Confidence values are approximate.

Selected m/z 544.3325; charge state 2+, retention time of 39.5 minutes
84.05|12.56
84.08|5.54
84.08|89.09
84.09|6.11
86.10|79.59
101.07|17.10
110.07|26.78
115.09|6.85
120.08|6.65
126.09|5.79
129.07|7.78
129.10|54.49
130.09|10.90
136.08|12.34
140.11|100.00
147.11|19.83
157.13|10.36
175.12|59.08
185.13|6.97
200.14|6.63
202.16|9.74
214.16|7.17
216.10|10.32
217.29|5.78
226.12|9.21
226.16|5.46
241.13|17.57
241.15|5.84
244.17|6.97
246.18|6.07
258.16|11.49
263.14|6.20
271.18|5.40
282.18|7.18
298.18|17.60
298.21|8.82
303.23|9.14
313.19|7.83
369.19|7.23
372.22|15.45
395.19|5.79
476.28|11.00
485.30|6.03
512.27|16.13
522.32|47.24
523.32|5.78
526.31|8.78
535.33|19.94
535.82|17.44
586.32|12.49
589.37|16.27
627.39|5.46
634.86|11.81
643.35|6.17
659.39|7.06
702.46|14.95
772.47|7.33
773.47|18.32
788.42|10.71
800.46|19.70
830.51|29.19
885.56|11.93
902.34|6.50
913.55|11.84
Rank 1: TRQIISTIR
Confidence in the match: almost certain, 99%
Mods: none; Calculated mass: 1086.6509 Da; Cleavages seen: 6 of 8; Organism: Homo sapiens; Order not fixed by the main ion series: T1-R2, S6-T7
Fragment ions: 86.10: L/I immonium; 175.12: y1; 830.51: y7; 535.33: precursor-H2O 2+; 800.46: b7; 241.13: b2-NH3; 535.82: precursor-NH3 2+; 101.07: Q immonium; 589.37: y5; 372.22: y3-NH3; 702.46: y6; 84.05: Q-NH3 immonium; 885.56: a8; 913.55: b8; 258.16: b2; 476.28: y4; 772.47: a7; 369.19: b3-NH3; 485.30: y8-NH3 2+; 271.18: y2-NH3

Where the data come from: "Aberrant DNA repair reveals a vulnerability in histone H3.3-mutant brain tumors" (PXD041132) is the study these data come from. Biological source: Homo sapiens. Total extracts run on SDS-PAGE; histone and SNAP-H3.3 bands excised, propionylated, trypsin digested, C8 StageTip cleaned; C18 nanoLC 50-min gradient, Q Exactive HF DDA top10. Experimental condition: strain: U2OS; material: cells (histone gel bands from total extract). Digestion enzyme: trypsin. Instrument: Q Exactive HF; fragmentation: HCD.